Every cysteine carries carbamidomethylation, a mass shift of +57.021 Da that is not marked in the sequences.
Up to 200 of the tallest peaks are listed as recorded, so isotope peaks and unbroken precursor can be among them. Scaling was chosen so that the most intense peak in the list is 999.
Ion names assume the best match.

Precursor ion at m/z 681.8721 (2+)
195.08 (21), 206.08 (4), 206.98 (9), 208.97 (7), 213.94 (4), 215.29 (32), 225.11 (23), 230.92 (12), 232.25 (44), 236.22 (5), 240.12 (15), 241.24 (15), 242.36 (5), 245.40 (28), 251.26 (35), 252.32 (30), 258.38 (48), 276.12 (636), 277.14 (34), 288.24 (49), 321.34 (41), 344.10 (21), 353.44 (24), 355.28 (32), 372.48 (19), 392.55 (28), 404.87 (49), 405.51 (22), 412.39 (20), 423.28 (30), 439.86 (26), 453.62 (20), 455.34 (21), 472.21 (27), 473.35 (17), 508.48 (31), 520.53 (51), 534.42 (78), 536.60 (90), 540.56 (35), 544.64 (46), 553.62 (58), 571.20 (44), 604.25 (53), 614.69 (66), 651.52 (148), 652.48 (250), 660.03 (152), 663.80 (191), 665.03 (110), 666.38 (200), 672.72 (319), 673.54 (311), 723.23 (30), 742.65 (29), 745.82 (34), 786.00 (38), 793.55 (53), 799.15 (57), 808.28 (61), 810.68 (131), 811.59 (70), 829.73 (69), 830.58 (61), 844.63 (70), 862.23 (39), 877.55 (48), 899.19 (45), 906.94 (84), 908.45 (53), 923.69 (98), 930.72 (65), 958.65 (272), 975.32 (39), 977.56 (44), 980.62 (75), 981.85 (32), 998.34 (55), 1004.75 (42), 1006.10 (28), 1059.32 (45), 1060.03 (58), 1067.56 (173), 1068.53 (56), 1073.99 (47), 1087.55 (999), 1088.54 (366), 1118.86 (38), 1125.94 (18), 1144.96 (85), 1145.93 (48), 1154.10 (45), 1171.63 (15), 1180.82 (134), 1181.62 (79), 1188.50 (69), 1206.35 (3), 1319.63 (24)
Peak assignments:
1087.55: b9
276.12: y2
1088.54: b9 M+1
672.72: prec-H2O 2+
958.65: b8
666.38: b6
1067.56: y9
1180.82: y10
810.68: y6
923.69: y7
536.60: b5-NH3
1181.62: y10 M+1
980.62: y8
829.73: b7
553.62: b5
1068.53: y9 M+1
793.55: y6-NH3
355.28: a3
423.28: b4-NH3
405.51: y3
Suggested sequence: [+26.0157]-RISGLIYEETR 0.90
Modified residues: an acetaldehyde adduct on the N-terminus
Calculated mass: 1361.7303 Da
Intensity explained: 50%
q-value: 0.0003
Residues whose order the peaks leave open: T10-R11

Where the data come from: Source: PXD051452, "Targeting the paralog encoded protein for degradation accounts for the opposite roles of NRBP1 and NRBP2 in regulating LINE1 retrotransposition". Organism of origin: Homo sapiens. The sample: strain: MCF-7; material: cells; extract: immunoprecipitate, in-gel trypsin digest. Proteins were cut into peptides with trypsin. Fragment m/z values are accurate only to about 0.5.